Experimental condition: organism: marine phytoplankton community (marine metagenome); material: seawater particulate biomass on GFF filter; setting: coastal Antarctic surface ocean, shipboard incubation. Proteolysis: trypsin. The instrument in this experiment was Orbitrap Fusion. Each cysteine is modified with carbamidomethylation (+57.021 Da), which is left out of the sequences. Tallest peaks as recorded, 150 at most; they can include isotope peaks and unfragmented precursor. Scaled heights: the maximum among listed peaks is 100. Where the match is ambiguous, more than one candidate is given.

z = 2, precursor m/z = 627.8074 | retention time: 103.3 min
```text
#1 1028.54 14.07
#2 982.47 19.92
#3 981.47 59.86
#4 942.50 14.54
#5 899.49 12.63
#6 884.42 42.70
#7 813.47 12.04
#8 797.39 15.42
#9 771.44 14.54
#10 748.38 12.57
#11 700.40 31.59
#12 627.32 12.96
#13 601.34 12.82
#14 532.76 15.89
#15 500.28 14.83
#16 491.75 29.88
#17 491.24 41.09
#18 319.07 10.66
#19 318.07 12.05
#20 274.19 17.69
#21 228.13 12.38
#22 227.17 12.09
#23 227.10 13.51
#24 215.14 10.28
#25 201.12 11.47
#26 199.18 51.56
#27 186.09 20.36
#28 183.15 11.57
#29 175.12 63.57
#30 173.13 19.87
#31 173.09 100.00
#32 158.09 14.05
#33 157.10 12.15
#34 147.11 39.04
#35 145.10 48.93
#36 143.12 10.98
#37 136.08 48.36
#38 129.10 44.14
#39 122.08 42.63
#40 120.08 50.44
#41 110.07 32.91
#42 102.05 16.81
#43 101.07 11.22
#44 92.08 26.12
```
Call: TATPSDNFFVR
Reliability: 0.99
PTMs: none; Chemical formula: C56H83N15O18; Calculated mass: 1253.6041 Da; Bonds covered: 6 of 10; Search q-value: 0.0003
Peak assignments: 120.08: imm F, 145.10: a2, 158.09: y1-17, 173.09: b2, 175.12: y1, 274.19: y2, 491.24: y8(2+), 491.75: y8(2+) M+1, 532.76: y9-18(2+), 797.39: y6, 884.42: y7, 981.47: y8, 982.47: y8 M+1